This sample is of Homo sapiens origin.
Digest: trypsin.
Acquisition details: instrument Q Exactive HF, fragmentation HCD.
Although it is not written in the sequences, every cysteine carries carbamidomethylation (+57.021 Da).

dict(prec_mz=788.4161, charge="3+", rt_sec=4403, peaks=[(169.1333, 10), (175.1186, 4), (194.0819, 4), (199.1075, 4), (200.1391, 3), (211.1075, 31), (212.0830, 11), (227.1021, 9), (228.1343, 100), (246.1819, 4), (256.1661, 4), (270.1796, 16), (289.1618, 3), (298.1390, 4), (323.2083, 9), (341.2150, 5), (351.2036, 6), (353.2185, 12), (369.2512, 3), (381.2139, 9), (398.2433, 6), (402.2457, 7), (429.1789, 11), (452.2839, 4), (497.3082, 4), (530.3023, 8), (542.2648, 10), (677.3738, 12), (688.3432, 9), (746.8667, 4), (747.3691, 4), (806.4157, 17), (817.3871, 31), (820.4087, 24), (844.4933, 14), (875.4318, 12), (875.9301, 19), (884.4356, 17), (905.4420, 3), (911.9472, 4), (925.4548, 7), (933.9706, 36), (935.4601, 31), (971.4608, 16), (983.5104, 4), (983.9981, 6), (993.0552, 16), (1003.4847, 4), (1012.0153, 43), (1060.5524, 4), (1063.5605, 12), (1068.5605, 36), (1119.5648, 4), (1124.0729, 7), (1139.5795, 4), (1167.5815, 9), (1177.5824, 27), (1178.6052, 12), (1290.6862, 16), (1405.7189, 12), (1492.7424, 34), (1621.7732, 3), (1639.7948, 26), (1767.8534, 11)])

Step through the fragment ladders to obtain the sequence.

The uncharged mass of the precursor at m/z 788.4161 (3+) is 2362.226 Da.

y ions: C-terminus first, starting mass water plus a proton (19.018):
y1 175.1186: +156.1008 = R
y2 289.1618: +114.0432 = N
y3 402.2457: +113.0839 = L/I
y4 530.3023: +128.0566 = Q
y5 677.3738: +147.0715 = F
y6 806.4157: +129.0419 = E
y7 935.4601: +129.0444 = E
y8 1063.5605: +128.1004 = K
y10 1290.6862: +227.1257 = a gap, perhaps A + R, or L/I + N, or Q + V
y11 1405.7189: +115.0327 = D
y12 1492.7424: +87.0235 = S
y13 1639.7948: +147.0524 = F
y14 1767.8534: +128.0586 = Q
From the final y ion to the whole peptide (MH+): 595.38 = residues left unassigned

b series read N-terminus first; origin at a proton (1.007):
b2 228.1343: +227.1270 = a gap, perhaps A + R, or L/I + N, or Q + V
b3 341.2150: +113.0807 = L/I
b4 398.2433: +57.0283 = G
b5 497.3082: +99.0649 = V

Across the two ladders, b 497.3082 to the complement of y 1767.8534: 99.08 = V

Together the steps give [gap 227.1270]LGVVQFSD[gap 227.1257]KEEFQLNR, with each open stretch written as its mass. Any L could be I.

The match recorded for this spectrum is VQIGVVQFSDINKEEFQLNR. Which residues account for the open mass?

- VQ: calculated 227.127, observed 227.1270
- IN: calculated 227.127, observed 227.1257
Calculated mass 2362.228 Da; observed 2362.226 Da.

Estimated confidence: 0.99
Ions assigned:
175.1186,y1
289.1618,y2
402.2457,y3
530.3023,y4
677.3738,y5
806.4157,y6
935.4601,y7
1063.5605,y8
1177.5824,y9
1290.6862,y10
1405.7189,y11
1492.7424,y12
746.8667,y12^2
1639.7948,y13
820.4087,y13^2
1767.8534,y14
884.4356,y14^2
933.9706,y15^2
983.5104,y16^2
1012.0153,y17^2
1068.5605,y18^2
228.1343,b2
341.2150,b3
398.2433,b4
497.3082,b5
875.4318,y14-18^2
875.9301,y14-17^2
925.4548,y15-17^2
1124.0729,y19-17^2
211.1075,b2-17
323.2083,b3-18
381.2139,b4-17
200.1391,a2
256.1661,int(GVV)
270.1796,int(IGV)
369.2512,int(IGVV)
747.3691,y12^2 M+1